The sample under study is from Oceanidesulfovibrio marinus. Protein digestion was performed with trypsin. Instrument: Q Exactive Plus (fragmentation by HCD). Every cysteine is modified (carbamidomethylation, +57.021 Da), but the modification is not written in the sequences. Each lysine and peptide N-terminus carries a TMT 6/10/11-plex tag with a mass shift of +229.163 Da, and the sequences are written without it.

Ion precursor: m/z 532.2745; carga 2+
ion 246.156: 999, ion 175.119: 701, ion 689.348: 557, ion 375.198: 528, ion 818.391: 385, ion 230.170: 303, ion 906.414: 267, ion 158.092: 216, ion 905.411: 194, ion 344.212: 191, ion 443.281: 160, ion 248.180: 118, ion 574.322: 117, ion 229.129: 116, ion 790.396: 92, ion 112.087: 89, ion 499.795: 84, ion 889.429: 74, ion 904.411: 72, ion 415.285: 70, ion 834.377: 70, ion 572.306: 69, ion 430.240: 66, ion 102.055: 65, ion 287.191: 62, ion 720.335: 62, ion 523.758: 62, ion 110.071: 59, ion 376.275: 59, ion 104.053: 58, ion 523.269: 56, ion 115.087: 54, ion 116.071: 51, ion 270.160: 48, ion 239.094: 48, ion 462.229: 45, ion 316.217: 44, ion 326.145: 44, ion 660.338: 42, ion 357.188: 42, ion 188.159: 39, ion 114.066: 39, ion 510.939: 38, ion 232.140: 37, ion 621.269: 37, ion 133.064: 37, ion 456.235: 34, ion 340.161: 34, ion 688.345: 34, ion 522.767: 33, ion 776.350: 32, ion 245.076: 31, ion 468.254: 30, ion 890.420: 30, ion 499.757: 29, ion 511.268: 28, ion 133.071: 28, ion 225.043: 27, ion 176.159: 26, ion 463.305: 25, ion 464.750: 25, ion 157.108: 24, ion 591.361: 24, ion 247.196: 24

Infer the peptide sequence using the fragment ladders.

Precursor record: m/z 532.2745 | charge 2+ | neutral mass 1062.534 Da.

We read the y series from the C-terminus, starting from water plus a proton (19.018):
y1 175.119: +156.101 = R
y2 246.156: +71.037 = A
y3 375.198: +129.042 = E
y5 621.269: +246.071 = a gap that fits D + M (order open)
y6 720.335: +99.066 = V
Delta (MH+ - last y): 343.21 = N with the terminal +229.16

From a start of one proton (1.007), the b ions read from the N-terminal end:
b1 344.212: +343.205 = N with the terminal +229.16
b2 443.281: +99.069 = V
b3 574.322: +131.041 = M
b4 689.348: +115.026 = D
b5 818.391: +129.043 = E
b6 889.429: +71.038 = A
Subtracting water and the last b ion from MH+: 156.10 = R

The assignment is NVMDEAR, and calculation gives its mass as 1062.533 Da.

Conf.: very high
Peak annotations:
- 175.119: y1
- 246.156: y2
- 375.198: y3
- 621.269: y5
- 720.335: y6
- 344.212: b1
- 443.281: b2
- 574.322: b3
- 689.348: b4
- 818.391: b5
- 889.429: b6
- 157.108: y1-H2O
- 158.092: y1-NH3
- 229.129: y2-NH3
- 357.188: y3-H2O
- 316.217: a1
- 415.285: a2
- 790.396: a5
- 523.269: p-H2O²⁺
- 523.758: p-NH3²⁺
- 245.076: internal-DE
- 102.055: imm. E
- 104.053: imm. M
- 112.087: imm. R-NH3
- 230.170: whole tag